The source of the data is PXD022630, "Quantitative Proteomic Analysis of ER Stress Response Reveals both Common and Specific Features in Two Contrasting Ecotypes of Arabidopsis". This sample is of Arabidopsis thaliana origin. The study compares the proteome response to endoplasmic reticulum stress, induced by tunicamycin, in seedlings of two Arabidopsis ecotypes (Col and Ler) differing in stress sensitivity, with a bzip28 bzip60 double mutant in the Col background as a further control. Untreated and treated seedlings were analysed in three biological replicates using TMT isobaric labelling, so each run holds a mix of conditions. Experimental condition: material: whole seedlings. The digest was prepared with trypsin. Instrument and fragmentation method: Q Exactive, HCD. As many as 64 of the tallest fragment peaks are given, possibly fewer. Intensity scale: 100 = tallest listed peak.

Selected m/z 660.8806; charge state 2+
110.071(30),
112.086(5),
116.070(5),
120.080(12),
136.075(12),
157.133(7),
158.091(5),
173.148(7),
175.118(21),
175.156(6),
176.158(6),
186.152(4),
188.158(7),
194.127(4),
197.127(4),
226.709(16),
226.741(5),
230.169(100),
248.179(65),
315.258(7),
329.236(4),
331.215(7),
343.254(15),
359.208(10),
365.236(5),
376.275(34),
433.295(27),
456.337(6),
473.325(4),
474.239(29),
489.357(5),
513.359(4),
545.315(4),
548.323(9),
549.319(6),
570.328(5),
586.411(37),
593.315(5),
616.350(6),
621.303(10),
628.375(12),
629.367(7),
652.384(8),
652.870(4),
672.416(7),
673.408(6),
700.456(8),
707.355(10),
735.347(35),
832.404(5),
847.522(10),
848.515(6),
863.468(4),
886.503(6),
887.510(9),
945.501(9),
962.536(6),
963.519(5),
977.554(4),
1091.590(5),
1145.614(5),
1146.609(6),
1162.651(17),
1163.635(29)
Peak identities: y1 at 376.275, y2 at 489.357, y3 at 586.411, y4 at 700.456, y5 at 847.522, y6 at 962.536, b1 at 359.208, b2 at 474.239, b3 at 621.303, b4 at 735.347, b5 at 832.404, b6 at 945.501, a1 at 331.215, a3 at 593.315, a4 at 707.355, immonium F at 120.080, tag ion at 230.169, y5 13C at 848.515
Sequence: [TMT6plex]-EDFNPLK[TMT6plex]
Reliability: 99%
Modifications: a TMT 6/10/11-plex tag on the N-terminus and a TMT 6/10/11-plex tag on K7 | Elemental formula: C55[13C]8H99N11[15N]2O17 | Monoisotopic mass: 1319.7491 Da | Precursor error: -1.9 ppm | Explained intensity: 43% | Cleavages seen: 6 of 6 | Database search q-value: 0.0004 | Neutral mass: 1319.747 Da | Residues whose order the peaks leave open: none